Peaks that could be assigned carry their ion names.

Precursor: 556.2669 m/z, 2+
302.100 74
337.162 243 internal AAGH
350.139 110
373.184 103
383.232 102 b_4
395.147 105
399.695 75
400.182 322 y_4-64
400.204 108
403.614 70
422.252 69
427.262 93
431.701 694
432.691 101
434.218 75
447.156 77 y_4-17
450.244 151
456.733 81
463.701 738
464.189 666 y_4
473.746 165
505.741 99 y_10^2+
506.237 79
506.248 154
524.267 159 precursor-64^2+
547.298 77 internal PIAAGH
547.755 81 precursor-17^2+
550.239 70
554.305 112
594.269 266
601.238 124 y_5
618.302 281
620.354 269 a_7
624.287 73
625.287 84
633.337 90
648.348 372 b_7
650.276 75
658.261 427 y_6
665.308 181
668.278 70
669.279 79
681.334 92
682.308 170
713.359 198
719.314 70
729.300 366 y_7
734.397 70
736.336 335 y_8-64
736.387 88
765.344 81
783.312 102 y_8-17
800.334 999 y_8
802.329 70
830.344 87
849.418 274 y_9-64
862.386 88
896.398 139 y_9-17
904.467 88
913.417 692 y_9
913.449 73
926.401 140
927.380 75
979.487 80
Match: TPIAAGHPSM[Oxidation]N 95%; or TPIAAGHP[Oxidation]SMN 5%
Elemental formula: C46H74N14O16S
Monoisotopic mass: 1110.5128 Da
Mass error: +5.8 ppm
Bonds covered: 7 of 10
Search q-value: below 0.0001
Species: Homo sapiens
Precursor neutral mass: 1110.519 Da
Stretches of unproven order: P8-N11

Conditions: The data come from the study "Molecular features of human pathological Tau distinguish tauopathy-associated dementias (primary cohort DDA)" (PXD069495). The sample was obtained from Homo sapiens. Sample conditions: material: cerebral cortex; clinical group: chronic traumatic encephalopathy; extract: sarkosyl-insoluble fraction. Protein cleavage by trypsin. Mass spectrometer: timsTOF Pro.